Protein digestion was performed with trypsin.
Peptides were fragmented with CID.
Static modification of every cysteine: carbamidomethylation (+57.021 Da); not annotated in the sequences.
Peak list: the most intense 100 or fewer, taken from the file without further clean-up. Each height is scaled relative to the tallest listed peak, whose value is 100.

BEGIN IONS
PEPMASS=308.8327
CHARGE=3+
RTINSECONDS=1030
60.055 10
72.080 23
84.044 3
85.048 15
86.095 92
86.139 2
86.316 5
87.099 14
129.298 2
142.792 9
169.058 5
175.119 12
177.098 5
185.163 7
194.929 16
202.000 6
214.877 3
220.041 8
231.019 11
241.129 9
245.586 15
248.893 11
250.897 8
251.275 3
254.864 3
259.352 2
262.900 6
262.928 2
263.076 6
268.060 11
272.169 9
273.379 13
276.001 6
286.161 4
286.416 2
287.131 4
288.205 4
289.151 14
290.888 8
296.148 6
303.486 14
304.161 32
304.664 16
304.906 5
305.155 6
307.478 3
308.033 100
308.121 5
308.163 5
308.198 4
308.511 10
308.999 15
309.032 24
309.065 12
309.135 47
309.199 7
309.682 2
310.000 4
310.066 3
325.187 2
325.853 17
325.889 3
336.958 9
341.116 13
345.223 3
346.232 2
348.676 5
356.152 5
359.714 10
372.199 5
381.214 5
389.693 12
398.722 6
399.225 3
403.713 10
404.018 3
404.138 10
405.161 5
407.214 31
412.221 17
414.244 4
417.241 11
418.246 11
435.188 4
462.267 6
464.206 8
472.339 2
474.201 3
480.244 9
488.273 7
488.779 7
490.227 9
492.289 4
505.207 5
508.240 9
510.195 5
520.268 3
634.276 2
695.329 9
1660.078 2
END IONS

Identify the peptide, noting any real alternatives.
TKDYLER (confidence 98%)

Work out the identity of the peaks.
175.119 y1 | 304.161 y2 | 417.241 y3 | 695.329 y5 | 412.221 y6^2 | 508.240 b4 | 287.131 y2-17 | 403.713 y6-17^2 | 490.227 b4-18 | 480.244 a4 | 84.044 immonium E-18 | 86.095 immonium L/I | 87.099 immonium L/I+i

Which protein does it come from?
Aconitate hydratase (citB, I3R681), residues 230 to 236.